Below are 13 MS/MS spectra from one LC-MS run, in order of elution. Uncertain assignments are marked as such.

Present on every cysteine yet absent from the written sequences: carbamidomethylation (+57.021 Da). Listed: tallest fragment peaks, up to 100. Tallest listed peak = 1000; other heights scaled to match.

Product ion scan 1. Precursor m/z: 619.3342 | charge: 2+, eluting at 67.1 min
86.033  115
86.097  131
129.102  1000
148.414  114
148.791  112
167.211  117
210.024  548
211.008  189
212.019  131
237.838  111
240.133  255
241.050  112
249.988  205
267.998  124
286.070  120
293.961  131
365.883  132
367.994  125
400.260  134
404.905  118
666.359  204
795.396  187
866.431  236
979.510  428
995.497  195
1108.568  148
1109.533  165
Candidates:
1. KELAETFVSGR selected as M+1 [high]
Fragment ions: y6 = 666.359, y7 = 795.396, y8 = 866.431, y9 = 979.510, y10 = 1108.568, b2-H2O = 240.133, imm(L/I) = 86.097

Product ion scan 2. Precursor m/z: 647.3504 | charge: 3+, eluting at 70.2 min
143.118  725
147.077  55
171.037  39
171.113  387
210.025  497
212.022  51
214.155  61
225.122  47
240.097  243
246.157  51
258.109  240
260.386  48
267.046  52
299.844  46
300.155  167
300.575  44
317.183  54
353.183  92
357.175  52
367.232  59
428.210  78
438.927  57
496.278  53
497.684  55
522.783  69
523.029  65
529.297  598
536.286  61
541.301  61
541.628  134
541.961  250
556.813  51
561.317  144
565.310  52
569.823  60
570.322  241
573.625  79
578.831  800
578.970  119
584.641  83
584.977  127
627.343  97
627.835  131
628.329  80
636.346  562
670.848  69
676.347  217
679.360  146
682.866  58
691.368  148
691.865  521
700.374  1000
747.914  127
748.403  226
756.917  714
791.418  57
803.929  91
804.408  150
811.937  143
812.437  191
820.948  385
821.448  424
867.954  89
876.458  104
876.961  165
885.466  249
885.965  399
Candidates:
1. GLEQLQDVPTSTSRRPR [fairly high]
Fragment ions: y9++ = 529.297, y10++ = 578.831, y11++ = 636.346, y12++ = 700.374, y13++ = 756.917, y14++ = 820.948, y15++ = 885.466, b2 = 171.113, b3 = 300.155, b4 = 428.210, b5 = 541.301, y10-H2O++ = 569.823, y10-NH3++ = 570.322, y11-H2O++ = 627.343, y11-NH3++ = 627.835, y12-H2O++ = 691.368, y12-NH3++ = 691.865, y13-H2O++ = 747.914, y13-NH3++ = 748.403, y14-H2O++ = 811.937, y14-NH3++ = 812.437, y15-H2O++ = 876.458, y15-NH3++ = 876.961, a2 = 143.118, internal EQ-H2O = 240.097, internal EQ = 258.109, internal LQD = 357.175, y14++ isotope = 821.448, y15++ isotope = 885.965

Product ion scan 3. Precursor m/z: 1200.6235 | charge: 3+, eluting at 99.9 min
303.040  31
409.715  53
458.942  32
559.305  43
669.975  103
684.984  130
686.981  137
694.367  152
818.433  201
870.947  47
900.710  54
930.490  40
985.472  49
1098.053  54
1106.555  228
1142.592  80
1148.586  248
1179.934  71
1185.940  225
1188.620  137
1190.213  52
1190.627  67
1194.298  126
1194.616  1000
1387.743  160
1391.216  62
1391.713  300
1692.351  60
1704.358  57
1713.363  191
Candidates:
1. AIFRRPTLSETDGGSASIPVGGVAASPADTSAPMRR selected as M+1 [low]
Fragment ions: y4 = 559.305, y7 = 818.433, y7++ = 409.715, y24++ = 1106.555, b12 = 1387.743, b12++ = 694.367, b18++ = 930.490, b29++ = 1391.216, y24-NH3++ = 1098.053, b35-NH3++ = 1704.358, prec-H2O+++ = 1194.298, prec-NH3+++ = 1194.616, b29++ isotope = 1391.713

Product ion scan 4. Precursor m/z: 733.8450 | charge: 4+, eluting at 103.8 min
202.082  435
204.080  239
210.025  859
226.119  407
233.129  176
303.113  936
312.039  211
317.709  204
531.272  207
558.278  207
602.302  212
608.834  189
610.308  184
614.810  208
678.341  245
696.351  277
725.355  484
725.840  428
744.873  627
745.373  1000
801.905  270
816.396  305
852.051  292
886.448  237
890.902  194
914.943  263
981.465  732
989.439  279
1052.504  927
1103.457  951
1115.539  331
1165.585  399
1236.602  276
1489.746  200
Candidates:
1. SNIMRCPEDPQNPYLTQAHFVCPR selected as M+2 [fairly high]
Fragment ions: y4 = 531.272, y5 = 678.341, y7 = 886.448, y9 = 1115.539, y9++ = 558.278, y10++ = 614.810, y11++ = 696.351, y12++ = 744.873, y13++ = 801.905, b2 = 202.082, b5 = 602.302, b9 = 1103.457, y12++ isotope = 745.373

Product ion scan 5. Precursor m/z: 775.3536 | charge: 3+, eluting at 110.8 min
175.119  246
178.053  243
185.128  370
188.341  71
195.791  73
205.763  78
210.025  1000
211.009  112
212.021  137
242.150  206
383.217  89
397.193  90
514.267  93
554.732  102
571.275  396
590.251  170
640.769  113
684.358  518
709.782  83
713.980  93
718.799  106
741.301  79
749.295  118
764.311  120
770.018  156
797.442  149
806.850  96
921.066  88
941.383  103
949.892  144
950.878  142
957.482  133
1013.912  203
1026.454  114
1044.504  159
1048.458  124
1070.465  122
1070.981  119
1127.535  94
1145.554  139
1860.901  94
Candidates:
1. AIIQTANDNEATSCILGMAHR with a calcium ion in place of two protons (+37.947 Da); the site is not settled [fairly high]
Fragment ions: y1 = 175.119, y3 = 383.217, y5 = 571.275, y6 = 684.358, y7 = 797.442, y8 = 957.482, y9 = 1044.504, y10 = 1145.554, y17++ = 949.892, y18++ = 1013.912, y19++ = 1070.465, y19+++ = 713.980, b2 = 185.128, y10-H2O = 1127.535, y17-NH3++ = 941.383, internal IQ = 242.150

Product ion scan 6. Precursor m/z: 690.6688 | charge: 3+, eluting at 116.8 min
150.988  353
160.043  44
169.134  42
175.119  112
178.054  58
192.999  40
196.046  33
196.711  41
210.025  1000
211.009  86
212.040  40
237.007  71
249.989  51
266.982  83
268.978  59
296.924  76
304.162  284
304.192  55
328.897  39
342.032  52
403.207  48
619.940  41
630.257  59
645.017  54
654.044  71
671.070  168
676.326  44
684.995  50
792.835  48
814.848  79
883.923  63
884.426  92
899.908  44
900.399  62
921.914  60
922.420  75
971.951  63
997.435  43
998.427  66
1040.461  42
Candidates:
1. KVTLPLDVPAPYTSMDER with a calcium ion in place of two protons (+37.947 Da) (unlocalised) [low]
Fragment ions: y1 = 175.119, y2 = 304.162, y8 = 998.427, y14++ = 814.848, y16++ = 921.914, b7++ = 403.207, b16++ = 883.923, prec-NH3+++ = 684.995, b16++ isotope = 884.426, y16++ isotope = 922.420

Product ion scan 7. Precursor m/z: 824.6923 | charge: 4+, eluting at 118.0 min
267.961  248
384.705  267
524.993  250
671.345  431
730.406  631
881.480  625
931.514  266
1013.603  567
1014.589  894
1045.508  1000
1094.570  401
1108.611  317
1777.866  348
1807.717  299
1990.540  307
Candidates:
1. RAEGGVTPILGGPLAKPQHAADIPYYYGNIR selected as M+1 [low]
Fragment ions: y8 = 1045.508, y15 = 1777.866, b7 = 671.345, b8++ = 384.705, b9 = 881.480, b12 = 1108.611, b19-H2O++ = 931.514

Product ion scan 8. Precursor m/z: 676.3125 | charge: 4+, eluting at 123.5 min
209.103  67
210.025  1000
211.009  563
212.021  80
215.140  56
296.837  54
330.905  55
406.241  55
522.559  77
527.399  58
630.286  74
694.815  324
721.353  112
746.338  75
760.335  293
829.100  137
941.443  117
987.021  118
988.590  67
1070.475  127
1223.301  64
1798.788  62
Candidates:
1. HAYGN[+0.9840]RFSIPDEMLEGYGEEMKK [medium]
Fragment ions: y3 = 406.241, y6 = 721.353, y8 = 941.443, y9 = 1070.475, b2 = 209.103, b11++ = 630.286, b12++ = 694.815, b13++ = 760.335

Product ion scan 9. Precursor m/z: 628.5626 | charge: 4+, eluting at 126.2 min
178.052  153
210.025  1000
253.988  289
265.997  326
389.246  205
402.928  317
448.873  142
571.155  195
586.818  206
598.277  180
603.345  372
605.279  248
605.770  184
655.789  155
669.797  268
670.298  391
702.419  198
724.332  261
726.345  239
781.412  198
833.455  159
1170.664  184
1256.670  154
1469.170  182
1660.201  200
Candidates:
1. N[+0.9840]TVRDHPTTGEELTQEVVDTIR [fairly high]
Fragment ions: y3 = 389.246, y5 = 603.345, y6 = 702.419, b6 = 724.332, b11++ = 605.279, b12++ = 669.797, b13++ = 726.345, b12++ isotope = 670.298

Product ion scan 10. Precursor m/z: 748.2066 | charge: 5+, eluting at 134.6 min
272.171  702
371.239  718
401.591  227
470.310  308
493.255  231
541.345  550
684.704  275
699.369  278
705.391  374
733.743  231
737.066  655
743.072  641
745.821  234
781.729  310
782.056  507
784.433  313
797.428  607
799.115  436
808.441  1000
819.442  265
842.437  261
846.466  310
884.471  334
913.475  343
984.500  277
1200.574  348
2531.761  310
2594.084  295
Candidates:
1. ARLRPPNVSSLAEMAKGTSFLPVIDTAENEAVVPR selected as M+1 [fairly high]
Fragment ions: y2 = 272.171, y3 = 371.239, y4 = 470.310, y5 = 541.345, y7 = 784.433, y8 = 913.475, y9 = 984.500, y11 = 1200.574, b15++ = 797.428, b20+++ = 705.391, b21+++ = 743.072, b23+++ = 808.441, b25+++ = 884.471

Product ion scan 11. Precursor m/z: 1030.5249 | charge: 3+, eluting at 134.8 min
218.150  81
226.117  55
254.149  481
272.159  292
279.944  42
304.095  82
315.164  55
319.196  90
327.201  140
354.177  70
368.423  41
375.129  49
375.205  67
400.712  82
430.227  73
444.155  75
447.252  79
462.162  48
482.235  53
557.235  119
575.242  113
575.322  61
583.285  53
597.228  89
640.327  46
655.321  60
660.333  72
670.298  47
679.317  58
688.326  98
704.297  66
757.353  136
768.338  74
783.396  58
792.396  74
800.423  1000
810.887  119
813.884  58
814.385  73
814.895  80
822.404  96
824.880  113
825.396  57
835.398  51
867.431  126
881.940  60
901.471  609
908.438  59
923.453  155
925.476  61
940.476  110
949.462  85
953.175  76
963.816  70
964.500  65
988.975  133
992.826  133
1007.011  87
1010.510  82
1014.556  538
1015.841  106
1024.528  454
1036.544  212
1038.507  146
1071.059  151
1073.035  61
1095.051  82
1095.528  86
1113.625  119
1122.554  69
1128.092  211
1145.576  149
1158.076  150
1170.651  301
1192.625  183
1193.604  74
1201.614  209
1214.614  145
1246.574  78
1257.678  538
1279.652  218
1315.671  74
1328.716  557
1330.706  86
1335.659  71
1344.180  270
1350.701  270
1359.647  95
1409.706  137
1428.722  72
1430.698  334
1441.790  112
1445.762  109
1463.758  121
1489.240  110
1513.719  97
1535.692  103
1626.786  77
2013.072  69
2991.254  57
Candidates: unknown

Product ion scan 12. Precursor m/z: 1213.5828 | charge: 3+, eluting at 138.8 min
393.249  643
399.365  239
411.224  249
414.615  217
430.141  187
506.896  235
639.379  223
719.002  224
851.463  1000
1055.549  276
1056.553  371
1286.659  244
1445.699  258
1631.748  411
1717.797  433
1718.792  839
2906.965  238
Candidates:
1. GKPAEILFDFGNSNESLVSGECTQ[+0.9840]GFPDFVFVK selected as M+2 [very low]
2. GKPAEILFDFGNSN[+0.9840]ESLVSGECTQGFPDFVFVK selected as M+2 [very low]
3. GKPAEILFDFGN[+0.9840]SNESLVSGECTQGFPDFVFVK selected as M+2 [very low]
Fragment ions, assuming the first: y3 = 393.249, y5 = 639.379, y7 = 851.463, y9 = 1055.549, y12 = 1445.699, y14 = 1631.748, y15 = 1718.792, y31-NH3++ = 1717.797, internal PAEI = 411.224, y9 isotope = 1056.553

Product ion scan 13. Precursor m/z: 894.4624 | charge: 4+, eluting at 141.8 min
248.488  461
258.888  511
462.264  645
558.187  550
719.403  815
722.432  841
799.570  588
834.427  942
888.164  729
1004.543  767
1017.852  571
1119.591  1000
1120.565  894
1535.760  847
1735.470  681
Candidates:
1. AARNPLVAEASTATVAAMAAAVTDTVDGLDGSLSSIR selected as M+2 [low]
Fragment ions: y4 = 462.264, y7 = 719.403, y8 = 834.427, y10 = 1004.543, y15 = 1535.760, b7 = 722.432

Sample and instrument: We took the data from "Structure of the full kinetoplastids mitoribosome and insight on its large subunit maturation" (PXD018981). The study covers Leishmania tarentolae and Trypanosoma cruzi cruzi. The enzyme used for digestion was trypsin. Acquisition instrument: Q Exactive.